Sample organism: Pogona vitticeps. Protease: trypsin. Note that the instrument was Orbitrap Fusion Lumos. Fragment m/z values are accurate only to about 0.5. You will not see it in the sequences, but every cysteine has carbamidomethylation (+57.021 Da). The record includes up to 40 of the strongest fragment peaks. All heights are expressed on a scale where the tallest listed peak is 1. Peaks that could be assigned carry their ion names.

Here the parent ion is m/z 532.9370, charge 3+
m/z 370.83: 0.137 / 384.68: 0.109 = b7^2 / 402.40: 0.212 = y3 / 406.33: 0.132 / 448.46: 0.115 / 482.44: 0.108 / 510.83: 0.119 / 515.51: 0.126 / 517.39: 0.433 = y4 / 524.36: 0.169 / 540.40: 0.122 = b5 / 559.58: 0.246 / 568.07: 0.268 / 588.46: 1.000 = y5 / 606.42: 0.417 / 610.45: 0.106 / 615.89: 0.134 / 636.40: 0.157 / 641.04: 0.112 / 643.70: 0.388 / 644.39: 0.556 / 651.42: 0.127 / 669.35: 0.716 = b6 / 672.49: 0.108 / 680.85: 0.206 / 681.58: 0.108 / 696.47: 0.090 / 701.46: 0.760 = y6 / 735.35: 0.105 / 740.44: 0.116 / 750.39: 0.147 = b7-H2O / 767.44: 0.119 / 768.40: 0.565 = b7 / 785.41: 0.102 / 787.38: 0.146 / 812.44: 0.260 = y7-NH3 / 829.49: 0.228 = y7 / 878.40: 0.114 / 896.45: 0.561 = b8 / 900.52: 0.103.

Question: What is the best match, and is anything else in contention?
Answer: {"SLHSDEVQIADQVR": "99%"}